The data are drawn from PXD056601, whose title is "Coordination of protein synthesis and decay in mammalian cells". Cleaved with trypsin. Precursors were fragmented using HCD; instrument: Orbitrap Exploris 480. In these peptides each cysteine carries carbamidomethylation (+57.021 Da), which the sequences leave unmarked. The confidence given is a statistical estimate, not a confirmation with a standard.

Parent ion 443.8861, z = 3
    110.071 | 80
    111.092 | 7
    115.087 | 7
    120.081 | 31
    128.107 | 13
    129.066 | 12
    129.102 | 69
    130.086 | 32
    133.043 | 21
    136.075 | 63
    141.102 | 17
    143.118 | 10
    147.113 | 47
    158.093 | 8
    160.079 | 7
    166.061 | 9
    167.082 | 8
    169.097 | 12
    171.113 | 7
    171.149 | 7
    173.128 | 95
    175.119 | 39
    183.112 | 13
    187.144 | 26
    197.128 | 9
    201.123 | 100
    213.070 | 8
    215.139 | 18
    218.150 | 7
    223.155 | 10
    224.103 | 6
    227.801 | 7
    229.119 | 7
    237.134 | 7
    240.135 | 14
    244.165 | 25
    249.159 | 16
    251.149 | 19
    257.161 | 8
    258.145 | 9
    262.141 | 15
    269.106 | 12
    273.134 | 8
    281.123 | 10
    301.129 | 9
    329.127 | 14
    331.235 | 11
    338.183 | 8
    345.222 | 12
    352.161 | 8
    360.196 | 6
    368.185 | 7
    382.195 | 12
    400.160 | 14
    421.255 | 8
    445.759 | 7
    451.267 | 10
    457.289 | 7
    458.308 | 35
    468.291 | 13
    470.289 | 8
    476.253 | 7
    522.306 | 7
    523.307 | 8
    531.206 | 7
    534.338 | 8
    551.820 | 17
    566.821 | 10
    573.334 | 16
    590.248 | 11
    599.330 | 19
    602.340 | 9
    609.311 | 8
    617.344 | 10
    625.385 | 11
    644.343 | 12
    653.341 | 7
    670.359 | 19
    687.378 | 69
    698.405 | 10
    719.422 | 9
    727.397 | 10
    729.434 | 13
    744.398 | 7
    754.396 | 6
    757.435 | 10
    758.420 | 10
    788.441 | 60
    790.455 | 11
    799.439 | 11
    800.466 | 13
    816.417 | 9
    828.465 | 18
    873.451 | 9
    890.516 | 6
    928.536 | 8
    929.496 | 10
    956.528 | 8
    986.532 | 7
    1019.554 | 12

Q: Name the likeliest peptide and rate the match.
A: CPAAMTVMHLAK, probability 0.99

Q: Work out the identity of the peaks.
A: 110.071: immonium H | 129.102: y1-H2O | 130.086: y1-NH3 | 133.043: a1 | 147.113: y1 | 201.123: y2-NH3 | 218.150: y2 | 240.135: internal PAA | 301.129: a3 | 329.127: b3 | 331.235: y3 | 400.160: b4 | 451.267: y4-NH3 | 468.291: y4 | 531.206: b5 | 599.330: y5 | 698.405: y6 | 799.439: y7
Apparently also in the isolation window: SLNDLGLR, charge 2, m/z 444.25; its peaks: 175.119: y1 | 345.222: y3 | 458.308: y4 | 573.334: y5 | 687.378: y6 | 800.466: y7